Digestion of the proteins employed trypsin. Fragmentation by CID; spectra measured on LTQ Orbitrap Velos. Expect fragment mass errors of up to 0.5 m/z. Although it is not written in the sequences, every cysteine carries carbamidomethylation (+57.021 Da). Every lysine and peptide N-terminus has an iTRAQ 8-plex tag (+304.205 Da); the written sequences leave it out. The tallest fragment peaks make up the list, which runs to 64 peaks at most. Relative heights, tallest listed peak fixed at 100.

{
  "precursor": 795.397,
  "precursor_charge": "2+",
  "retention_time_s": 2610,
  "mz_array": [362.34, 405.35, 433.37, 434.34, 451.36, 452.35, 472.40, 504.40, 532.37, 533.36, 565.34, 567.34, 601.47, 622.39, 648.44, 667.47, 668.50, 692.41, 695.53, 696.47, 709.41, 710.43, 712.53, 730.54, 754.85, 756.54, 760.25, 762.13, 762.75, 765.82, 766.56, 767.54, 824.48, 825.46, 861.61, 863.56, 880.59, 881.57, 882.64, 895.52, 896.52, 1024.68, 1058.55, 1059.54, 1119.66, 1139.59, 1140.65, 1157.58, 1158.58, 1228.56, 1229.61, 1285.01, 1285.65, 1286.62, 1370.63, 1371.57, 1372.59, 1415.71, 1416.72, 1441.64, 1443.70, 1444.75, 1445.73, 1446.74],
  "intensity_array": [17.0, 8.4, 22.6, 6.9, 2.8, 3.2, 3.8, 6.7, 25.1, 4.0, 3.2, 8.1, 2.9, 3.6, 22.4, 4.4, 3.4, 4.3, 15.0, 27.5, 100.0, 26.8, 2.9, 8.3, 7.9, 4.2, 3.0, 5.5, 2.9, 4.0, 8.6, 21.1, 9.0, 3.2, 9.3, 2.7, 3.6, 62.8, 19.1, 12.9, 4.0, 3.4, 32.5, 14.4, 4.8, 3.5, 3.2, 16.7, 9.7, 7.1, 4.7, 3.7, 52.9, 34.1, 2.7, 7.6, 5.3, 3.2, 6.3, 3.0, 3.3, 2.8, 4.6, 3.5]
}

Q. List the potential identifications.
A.
* GAVYADSGNFER, 99%

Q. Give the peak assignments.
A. y3 (451.36), y4 (565.34), y5 (622.39), y6 (709.41), y7 (824.48), y8 (895.52), y9 (1058.55), y10 (1157.58), y11 (1228.56), b1 (362.34), b2 (433.37), b3 (532.37), b4 (695.53), b5 (766.56), b6 (881.57), b11 (1415.71), y6-NH3 (692.41), b6-H2O (863.56), a2 (405.35), a3 (504.40), a4 (667.47), b3 isotope (533.36), y6 isotope (710.43), y7 isotope (825.46), b6 isotope (882.64), y8 isotope (896.52), y9 isotope (1059.54), y10 isotope (1158.58), y11 isotope (1229.61)